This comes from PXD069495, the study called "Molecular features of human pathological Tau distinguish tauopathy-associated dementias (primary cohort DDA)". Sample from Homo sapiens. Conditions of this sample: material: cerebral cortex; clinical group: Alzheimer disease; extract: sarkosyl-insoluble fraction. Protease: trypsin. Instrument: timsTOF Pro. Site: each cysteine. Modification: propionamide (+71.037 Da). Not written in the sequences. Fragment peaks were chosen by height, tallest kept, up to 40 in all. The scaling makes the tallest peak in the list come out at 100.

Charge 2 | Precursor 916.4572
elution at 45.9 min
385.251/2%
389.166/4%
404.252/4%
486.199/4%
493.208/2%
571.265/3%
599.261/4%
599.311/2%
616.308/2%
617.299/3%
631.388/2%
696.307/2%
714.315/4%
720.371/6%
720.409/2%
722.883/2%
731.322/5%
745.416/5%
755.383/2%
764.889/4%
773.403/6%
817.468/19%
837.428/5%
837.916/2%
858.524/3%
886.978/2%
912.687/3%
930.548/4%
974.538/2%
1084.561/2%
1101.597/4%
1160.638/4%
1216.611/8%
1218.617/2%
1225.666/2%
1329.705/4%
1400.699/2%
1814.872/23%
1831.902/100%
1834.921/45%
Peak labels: 389.17 -> b4; 404.25 -> y3; 599.26 -> b6-NH3; 631.39 -> y5; 731.32 -> b7; 745.42 -> y6; 837.43 -> y14++; 1084.56 -> y9-NH3; 1101.60 -> y9; 1216.61 -> y10; 1329.71 -> y11; 1831.90 -> precursor
Call: SAETNIDQDINNLKEK [99%]
Elemental formula: C75H126N22O31; Share of listed intensity explained: 48%; Backbone bonds with an ion: 8 of 15; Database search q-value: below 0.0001; Protein's organism: Homo sapiens; Precursor neutral mass: 1830.900 Da; Order not shown by the fragments: S1-A2, E3-T4, Q8-I10, N12-L13, K14-K16